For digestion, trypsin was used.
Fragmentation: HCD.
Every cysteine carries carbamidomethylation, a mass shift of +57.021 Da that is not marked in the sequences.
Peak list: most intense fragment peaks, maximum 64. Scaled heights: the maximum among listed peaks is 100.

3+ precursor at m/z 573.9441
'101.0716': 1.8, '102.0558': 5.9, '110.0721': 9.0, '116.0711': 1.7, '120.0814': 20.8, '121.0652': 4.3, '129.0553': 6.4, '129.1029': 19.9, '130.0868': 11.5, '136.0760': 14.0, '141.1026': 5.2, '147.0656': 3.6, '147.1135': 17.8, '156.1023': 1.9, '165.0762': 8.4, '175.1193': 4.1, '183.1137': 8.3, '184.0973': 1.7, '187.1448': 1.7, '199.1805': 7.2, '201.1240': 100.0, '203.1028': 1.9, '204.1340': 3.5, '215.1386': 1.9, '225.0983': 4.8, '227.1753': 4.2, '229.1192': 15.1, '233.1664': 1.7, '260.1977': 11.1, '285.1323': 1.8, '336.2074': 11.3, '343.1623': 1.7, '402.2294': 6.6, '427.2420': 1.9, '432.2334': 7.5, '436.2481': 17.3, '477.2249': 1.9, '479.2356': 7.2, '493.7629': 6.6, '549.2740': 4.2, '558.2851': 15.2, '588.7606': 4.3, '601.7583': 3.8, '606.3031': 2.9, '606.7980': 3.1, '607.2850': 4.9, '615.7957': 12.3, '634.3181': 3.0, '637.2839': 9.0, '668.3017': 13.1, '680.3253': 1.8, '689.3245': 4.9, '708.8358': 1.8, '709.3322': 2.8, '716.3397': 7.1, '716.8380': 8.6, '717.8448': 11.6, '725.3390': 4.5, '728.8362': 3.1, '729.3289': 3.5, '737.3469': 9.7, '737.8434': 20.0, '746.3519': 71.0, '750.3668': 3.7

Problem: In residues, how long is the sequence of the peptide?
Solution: Peptide length = 15 residues.

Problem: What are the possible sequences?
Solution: DLGGFDEDAEPRRSR, probability 0.99

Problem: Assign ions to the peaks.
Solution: 201.12 (a(2)); 746.35 (y(13)^2); 120.08 (imm F); 737.84 (y(13)-17^2); 436.25 (y(7)^2); 558.29 (y(9)^2); 229.12 (b(2)); 615.80 (y(10)^2); 717.84 (y(12)^2); 336.21 (y(5)^2); 737.35 (y(13)-18^2); 493.76 (y(8)^2); 102.06 (imm E); 689.32 (y(11)^2); 607.29 (y(10)-17^2); 549.27 (y(9)-18^2); 175.12 (y(1)); 709.33 (y(12)-17^2); 427.24 (y(7)-18^2); 708.84 (y(12)-18^2); 680.33 (y(11)-18^2); 343.16 (b(4))